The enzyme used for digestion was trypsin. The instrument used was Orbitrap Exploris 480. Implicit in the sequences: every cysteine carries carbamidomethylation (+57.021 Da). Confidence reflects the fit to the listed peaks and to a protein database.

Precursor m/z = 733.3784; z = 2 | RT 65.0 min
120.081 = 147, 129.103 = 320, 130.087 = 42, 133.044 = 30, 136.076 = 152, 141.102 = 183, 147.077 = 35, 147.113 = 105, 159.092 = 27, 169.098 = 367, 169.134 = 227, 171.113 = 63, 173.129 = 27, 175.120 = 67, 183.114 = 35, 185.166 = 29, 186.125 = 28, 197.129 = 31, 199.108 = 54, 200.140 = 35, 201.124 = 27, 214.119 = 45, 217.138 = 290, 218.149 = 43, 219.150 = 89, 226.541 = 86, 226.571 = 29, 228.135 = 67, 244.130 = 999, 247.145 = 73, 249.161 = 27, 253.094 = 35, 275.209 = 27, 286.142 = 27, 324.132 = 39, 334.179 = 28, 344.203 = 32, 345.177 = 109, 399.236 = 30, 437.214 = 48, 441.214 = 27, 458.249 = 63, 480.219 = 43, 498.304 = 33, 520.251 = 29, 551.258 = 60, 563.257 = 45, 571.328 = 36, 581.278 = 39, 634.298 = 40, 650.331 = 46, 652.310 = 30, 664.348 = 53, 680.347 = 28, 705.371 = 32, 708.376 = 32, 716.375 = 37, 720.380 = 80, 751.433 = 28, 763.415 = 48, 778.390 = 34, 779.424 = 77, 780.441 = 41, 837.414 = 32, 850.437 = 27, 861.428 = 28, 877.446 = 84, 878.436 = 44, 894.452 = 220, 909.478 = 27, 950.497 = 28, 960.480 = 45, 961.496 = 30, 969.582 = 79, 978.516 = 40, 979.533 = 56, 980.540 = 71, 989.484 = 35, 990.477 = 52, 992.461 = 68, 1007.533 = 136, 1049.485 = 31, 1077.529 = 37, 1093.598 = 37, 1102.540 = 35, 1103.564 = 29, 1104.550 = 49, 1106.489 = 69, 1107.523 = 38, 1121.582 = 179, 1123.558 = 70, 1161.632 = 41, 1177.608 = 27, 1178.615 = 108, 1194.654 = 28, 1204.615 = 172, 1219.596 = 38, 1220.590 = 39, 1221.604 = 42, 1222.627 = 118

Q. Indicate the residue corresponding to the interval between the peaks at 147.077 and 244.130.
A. The distance between the peaks is 97.053, which fits the residue mass of proline (P), 97.053.

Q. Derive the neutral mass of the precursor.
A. That works out to 1464.742 Da: (m/z − 1.00728) × 2.

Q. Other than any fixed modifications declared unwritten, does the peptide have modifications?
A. None.

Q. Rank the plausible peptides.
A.
1) LMVNIAHDINTPAG (99%)

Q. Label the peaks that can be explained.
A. {"y_2": 147.08, "y_3": 244.13, "y_4": 345.18, "b_3": 344.20, "b_4": 458.25, "b_5": 571.33, "b_7": 779.42, "b_8": 894.45, "b_9": 1007.53, "b_10": 1121.58, "b_11": 1222.63, "b_4-17": 441.21, "b_10-18": 1103.56, "b_10-17": 1104.55, "b_11-18": 1204.62, "a_2": 217.14, "a_7": 751.43, "internal-AHD": 324.13, "internal-IAHD": 437.21, "internal-HDIN": 480.22}

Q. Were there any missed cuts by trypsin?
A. No site was missed.

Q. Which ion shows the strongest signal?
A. Assignment for m/z 244.130: y_3, i.e. the last 3 residues (PAG), charge 1+.

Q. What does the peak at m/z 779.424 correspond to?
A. m/z 779.424: b_7, the first 7 residues (LMVNIAH), charge 1+.

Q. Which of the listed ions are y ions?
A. y2, y3 and y4.